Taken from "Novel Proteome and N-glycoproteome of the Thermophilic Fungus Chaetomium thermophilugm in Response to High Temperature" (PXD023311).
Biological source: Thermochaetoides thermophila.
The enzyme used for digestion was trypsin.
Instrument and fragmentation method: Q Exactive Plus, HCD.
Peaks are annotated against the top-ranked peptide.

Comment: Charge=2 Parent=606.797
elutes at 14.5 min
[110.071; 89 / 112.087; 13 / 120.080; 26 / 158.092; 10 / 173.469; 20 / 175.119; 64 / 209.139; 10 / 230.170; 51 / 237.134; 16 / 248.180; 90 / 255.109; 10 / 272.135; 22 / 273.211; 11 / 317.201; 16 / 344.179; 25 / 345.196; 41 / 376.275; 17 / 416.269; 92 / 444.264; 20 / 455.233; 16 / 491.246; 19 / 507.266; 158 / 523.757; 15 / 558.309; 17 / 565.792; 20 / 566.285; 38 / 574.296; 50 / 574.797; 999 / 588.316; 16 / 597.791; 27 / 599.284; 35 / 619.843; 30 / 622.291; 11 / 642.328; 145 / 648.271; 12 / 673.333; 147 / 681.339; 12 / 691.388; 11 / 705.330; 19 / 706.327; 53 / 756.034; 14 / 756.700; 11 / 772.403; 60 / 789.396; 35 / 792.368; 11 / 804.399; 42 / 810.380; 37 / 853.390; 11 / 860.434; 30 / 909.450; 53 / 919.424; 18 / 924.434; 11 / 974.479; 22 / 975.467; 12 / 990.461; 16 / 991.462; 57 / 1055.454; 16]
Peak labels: 175.119 -> y1, 507.266 -> y4, 622.291 -> y5, 345.196 -> b1, 444.264 -> b2, 706.327 -> b4, 853.390 -> b5, 924.434 -> b6, 158.092 -> y1-NH3, 272.135 -> y2-NH3, 705.330 -> y6-CH4SO, 804.399 -> y7-CH4SO, 642.328 -> b4-CH4SO, 789.396 -> b5-CH4SO, 860.434 -> b6-CH4SO, 974.479 -> b7-CH4SO, 317.201 -> a1, 416.269 -> a2, 574.797 -> p-CH4SO++, 597.791 -> p-H2O++, 112.087 -> imm R-NH3, 120.080 -> imm F, 230.170 -> tag ion
Peptide call: [TMT6plex]-DVM[Oxidation]DFANR (near certain)
Monoisotopic mass: 1211.5808 Da
Matched intensity: 65%
Bond coverage: 7 of 7
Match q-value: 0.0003